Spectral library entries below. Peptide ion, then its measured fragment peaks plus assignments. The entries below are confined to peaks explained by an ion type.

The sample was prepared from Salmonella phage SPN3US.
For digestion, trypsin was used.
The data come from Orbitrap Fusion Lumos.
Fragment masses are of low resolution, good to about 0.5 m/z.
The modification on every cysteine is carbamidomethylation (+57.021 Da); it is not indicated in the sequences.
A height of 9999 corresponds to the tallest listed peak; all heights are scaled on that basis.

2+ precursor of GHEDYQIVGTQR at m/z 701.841
110.23 (810) <H immonium>;
157.15 (352) <y1-H2O>;
167.07 (3054) <a2>;
175.11 (1498) <y1>;
195.07 (9999) <b2>;
286.19 (498) <y2-NH3>;
303.23 (438) <y2>;
306.15 (870) <b3-H2O>;
324.18 (3447) <b3>;
404.14 (943) <y3>;
439.19 (1932) <b4>;
444.22 (399) <y4-NH3>;
461.26 (2805) <y4>;
462.30 (304) <y4+i>;
560.27 (3171) <y5>;
561.30 (496) <y5+i>;
574.26 (684) <a5>;
602.36 (1744) <b5>;
673.43 (3110) <y6>;
674.42 (335) <y6+i>;
692.87 (1285) <prec-H2O(2+)>;
730.33 (1147) <b6>;
801.52 (3525) <y7>;
802.45 (296) <y7+i>;
843.39 (968) <b7>;
964.59 (2744) <y8>;
965.44 (382) <y8+i>;
1079.56 (3510) <y9>;
1080.46 (587) <y9+i>;
1190.64 (464) <y10-H2O>;
1208.63 (4431) <y10>;
1209.69 (577) <y10+i>
Reliability: 0.99

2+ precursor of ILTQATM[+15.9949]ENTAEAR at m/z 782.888
175.11 (2629) <y1>;
199.27 (8197) <a2>;
227.15 (9999) <b2>;
246.21 (4570) <y2>;
310.27 (1703) <b3-H2O>;
375.21 (1617) <y3>;
438.40 (2115) <b4-H2O>;
446.35 (1900) <y4>;
509.34 (883) <b5-H2O>;
527.44 (1440) <b5>;
547.37 (2381) <y5>;
610.34 (3078) <b6-H2O>;
669.81 (1566) <y12(2+)>;
773.95 (2683) <prec-H2O(2+)>;
790.37 (6103) <y7>;
791.18 (1103) <y7+i>;
937.43 (5898) <y8>;
1038.51 (8119) <y9>;
1091.61 (1132) <a10 or y10-H2O>;
1109.56 (4877) <y10>;
1110.60 (1175) <y10+i>;
1338.61 (1522) <y12>
Reliability: 0.99

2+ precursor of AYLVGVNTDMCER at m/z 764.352
136.13 (1614) <Y immonium>;
175.15 (1157) <y1>;
207.12 (4431) <a2>;
235.12 (9999) <b2>;
287.23 (219) <y2-NH3>;
330.13 (192) <b3-H2O>;
348.21 (5522) <b3>;
419.33 (279) <a4>;
447.29 (561) <b4>;
464.28 (702) <y3>;
476.29 (684) <a5>;
504.31 (577) <b5>;
575.33 (214) <a6>;
595.24 (2810) <y4>;
596.08 (327) <y4+i>;
603.44 (286) <b6>;
693.32 (250) <y5-NH3>;
700.29 (302) <b7-NH3>;
710.27 (1001) <y5>;
793.36 (198) <y6-H2O>;
811.26 (1387) <y6>;
907.41 (373) <y7-H2O>;
908.39 (560) <y7-NH3>;
925.36 (4660) <y7>;
926.35 (518) <y7+i>;
1024.45 (1429) <y8>;
1025.51 (236) <y8+i>;
1063.52 (645) <y9-H2O>;
1064.53 (859) <b10>;
1081.48 (8979) <y9>;
1082.46 (1460) <y9+i>;
1180.55 (2927) <y10>;
1181.61 (387) <y10+i>;
1293.64 (648) <y11>
Reliability: 0.99